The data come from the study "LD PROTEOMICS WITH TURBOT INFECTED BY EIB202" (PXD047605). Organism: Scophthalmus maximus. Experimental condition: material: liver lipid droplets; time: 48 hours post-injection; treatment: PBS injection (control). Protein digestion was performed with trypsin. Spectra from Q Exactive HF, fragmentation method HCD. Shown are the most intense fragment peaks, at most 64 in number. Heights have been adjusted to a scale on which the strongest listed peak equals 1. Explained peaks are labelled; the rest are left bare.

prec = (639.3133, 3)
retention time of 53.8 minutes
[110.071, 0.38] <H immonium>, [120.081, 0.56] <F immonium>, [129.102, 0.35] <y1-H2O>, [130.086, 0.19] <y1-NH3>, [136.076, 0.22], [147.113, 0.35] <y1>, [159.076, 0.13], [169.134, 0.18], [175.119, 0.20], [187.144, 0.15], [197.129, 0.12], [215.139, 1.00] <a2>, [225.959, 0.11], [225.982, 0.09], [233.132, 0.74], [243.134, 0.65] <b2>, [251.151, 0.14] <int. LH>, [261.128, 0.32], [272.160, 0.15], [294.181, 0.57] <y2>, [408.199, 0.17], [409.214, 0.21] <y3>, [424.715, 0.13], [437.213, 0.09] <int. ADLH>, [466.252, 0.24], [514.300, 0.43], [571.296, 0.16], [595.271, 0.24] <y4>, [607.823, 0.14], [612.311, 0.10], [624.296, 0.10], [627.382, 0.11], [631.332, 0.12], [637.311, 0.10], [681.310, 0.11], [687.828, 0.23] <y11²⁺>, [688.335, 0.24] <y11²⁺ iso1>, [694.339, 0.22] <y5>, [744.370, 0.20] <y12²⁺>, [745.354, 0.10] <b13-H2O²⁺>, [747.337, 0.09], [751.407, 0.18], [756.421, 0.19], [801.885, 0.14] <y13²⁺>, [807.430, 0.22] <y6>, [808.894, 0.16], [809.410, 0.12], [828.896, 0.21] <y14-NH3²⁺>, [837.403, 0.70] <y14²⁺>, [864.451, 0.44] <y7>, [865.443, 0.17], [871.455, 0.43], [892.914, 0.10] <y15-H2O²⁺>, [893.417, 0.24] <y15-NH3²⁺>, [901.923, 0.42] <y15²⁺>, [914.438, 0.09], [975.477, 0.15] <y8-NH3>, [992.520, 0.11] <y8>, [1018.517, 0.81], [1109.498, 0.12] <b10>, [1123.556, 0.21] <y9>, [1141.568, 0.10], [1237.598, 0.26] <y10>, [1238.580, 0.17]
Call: LEADLHNMQGLVE[Carbamidomethyl]DFK [probable, 85%]; alternatively LEADLHNMQGLVED[Carbamidomethyl]FK [outside chance, 5%]
Localization is not certain.
Chemical formula: C83H130N22O28S | Theoretical neutral mass: 1914.9146 Da | Share of listed intensity explained: 57% | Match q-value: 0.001 | Neutral mass: 1914.918 Da